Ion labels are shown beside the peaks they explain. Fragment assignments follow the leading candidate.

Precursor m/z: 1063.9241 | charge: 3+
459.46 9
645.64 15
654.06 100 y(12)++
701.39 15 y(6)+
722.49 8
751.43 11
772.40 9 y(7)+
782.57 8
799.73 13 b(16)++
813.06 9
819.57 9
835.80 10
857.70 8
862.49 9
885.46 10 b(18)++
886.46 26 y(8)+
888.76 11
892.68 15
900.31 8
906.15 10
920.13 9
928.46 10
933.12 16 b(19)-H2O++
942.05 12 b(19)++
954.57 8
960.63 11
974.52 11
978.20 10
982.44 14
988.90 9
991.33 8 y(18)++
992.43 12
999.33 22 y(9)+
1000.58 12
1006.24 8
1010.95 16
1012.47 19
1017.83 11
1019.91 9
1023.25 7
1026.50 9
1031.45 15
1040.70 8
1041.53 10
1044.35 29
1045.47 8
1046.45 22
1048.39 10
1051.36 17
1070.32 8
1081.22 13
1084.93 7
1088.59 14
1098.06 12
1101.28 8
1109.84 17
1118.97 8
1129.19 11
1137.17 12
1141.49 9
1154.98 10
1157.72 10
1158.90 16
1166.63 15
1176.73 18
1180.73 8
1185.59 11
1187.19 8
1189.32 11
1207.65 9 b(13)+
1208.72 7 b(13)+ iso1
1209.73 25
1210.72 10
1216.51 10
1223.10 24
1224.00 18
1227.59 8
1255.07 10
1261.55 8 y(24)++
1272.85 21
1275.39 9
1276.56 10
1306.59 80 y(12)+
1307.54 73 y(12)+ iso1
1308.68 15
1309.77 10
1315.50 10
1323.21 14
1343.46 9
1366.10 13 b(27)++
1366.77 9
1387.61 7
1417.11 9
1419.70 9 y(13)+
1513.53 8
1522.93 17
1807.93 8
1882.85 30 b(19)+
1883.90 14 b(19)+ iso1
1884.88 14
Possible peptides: {"GKVVAVIGAVVDVQFDGDLPPILNALEVANR picked at isotope +1": "80%"}

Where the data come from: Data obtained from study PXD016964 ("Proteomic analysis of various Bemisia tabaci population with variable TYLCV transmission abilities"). Biological source: Bemisia tabaci. Proteolytic enzyme: trypsin. The instrument in this experiment was LTQ Orbitrap Velos. Fragment m/z values are accurate only to about 0.5.